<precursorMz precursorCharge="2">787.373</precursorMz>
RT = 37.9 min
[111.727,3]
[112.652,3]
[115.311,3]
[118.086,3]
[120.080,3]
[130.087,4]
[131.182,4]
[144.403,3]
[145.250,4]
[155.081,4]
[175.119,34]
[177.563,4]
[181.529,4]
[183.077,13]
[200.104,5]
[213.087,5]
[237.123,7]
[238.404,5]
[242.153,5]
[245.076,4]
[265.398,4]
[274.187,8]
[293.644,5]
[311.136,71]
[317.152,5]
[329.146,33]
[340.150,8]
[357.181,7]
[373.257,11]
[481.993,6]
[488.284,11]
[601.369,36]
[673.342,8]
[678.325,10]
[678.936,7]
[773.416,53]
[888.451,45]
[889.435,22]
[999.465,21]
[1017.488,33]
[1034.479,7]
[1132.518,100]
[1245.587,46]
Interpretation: EAQLDEDGDLDVVR
Estimated confidence: near certain, 99%
PTMs: none | Molecular formula: C64H104N18O28 | Explained intensity: 81% | From protein: Methyltransferase-like protein 22 (METTL22, Q9BUU2) | Measured neutral mass: 1572.731 Da | Order taken from the database: E1-Q3, G8-D9
Marked peaks: [(175.119, "y1"), (183.077, "b2-H2O"), (200.104, "int AQ"), (242.153, "int QL"), (245.076, "int DE"), (274.187, "y2"), (311.136, "b3-H2O"), (329.146, "b3"), (357.181, "int QLD"), (373.257, "y3"), (488.284, "y4"), (601.369, "y5"), (678.325, "y12-H2O++"), (773.416, "y7"), (888.451, "y8"), (999.465, "y9-H2O"), (1017.488, "y9"), (1132.518, "y10"), (1245.587, "y11")]

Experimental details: Sampled organism(s): Homo sapiens. Fragmentation | HCD.